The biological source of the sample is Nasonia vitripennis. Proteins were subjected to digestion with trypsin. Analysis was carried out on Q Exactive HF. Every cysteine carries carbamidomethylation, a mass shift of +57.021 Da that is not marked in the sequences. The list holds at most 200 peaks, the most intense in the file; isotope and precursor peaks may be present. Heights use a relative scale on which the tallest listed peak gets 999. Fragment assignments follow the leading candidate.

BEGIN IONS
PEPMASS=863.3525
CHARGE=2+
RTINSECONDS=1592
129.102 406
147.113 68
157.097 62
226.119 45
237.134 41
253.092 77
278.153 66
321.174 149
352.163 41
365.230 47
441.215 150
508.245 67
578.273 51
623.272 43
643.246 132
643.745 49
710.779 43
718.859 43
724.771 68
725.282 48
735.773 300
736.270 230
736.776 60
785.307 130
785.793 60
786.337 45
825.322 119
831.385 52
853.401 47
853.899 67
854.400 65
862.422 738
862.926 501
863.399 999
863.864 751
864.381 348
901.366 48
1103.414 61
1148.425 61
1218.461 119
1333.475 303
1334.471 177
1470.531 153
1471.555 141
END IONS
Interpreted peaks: [(129.102, "a2"), (147.113, "y1"), (157.097, "b2"), (237.134, "int. VH"), (253.092, "int. HD"), (278.153, "y2"), (352.163, "int. VHD"), (441.215, "y3"), (508.245, "b5"), (578.273, "y4"), (623.272, "b6"), (643.246, "b11++"), (643.745, "b11++ M+1"), (724.771, "b12++"), (735.773, "y11++"), (736.270, "y11++ M+1"), (736.776, "y11++ M+2"), (785.307, "y12++"), (786.337, "b7"), (825.322, "y6"), (901.366, "b8"), (1103.414, "y8"), (1148.425, "b10"), (1218.461, "y9"), (1333.475, "y10"), (1334.471, "y10 M+1"), (1470.531, "y11")]
Best match: GVVHDDYDCSHYMK (99%)
Modified residues: only the fixed ones; Precursor mass error: -1.1 ppm; Share of listed intensity explained: 43%; Cleavages seen: 11 of 13; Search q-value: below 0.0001; Measured neutral mass: 1724.690 Da